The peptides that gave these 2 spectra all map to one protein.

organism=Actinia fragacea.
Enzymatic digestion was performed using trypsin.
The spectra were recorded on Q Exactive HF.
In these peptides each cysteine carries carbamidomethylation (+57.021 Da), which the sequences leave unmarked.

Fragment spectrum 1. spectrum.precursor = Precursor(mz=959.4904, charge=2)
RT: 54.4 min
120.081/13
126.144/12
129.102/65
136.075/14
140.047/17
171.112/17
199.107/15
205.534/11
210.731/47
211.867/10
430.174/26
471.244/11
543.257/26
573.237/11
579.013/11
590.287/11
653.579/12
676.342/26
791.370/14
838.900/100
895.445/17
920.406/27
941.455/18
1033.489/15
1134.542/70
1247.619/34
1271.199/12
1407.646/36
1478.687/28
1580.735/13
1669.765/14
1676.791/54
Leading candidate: KIPTACITIEDAEMLGR (confidence 0.99)
Peak identities: 171.112 is int LG, 199.107 is int PT, 430.174 is int PTAC, 543.257 is int PTACI, 676.342 is y6, 791.370 is y7, 838.900 is y15^2+, 895.445 is y16^2+, 920.406 is y8, 1033.489 is y9, 1134.542 is y10, 1247.619 is y11, 1407.646 is y12, 1478.687 is y13, 1676.791 is y15

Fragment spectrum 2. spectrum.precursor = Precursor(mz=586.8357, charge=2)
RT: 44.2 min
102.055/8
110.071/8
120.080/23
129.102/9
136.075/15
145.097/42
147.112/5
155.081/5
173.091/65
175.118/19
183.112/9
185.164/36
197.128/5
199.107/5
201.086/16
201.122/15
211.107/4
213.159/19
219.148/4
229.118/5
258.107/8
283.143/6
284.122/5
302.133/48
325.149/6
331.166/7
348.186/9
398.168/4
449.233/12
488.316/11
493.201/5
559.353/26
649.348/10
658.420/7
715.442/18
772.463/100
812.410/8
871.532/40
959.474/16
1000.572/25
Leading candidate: TAEVGGVASLIR (confidence 0.99)
Peak identities: 102.055 is immonium E, 145.097 is a2, 155.081 is b2-18, 173.091 is b2, 175.118 is y1, 183.112 is int SL-18, 201.086 is int AE, 201.122 is int SL, 211.107 is int EV-18, 229.118 is int EV, 284.122 is b3-18, 302.133 is b3, 488.316 is y4, 559.353 is y5, 658.420 is y6, 715.442 is y7, 772.463 is y8, 871.532 is y9, 1000.572 is y10
Further peaks fit a co-eluting peptide: IVFYSITNSK [z=2] - 147.112 is y1, 213.159 is b2, 348.186 is y3, 449.233 is y4, 649.348 is y6, 812.410 is y7, 959.474 is y8

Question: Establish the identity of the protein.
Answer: Carboxypeptidase Q (LOC116289924, A0A6P8H8F7, Actinia tenebrosa).

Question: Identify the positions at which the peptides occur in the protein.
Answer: TAEVGGVASLIR (199-210), KIPTACITIEDAEMLGR (233-249).

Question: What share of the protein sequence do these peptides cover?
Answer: 29 of 476 residues covered (6%).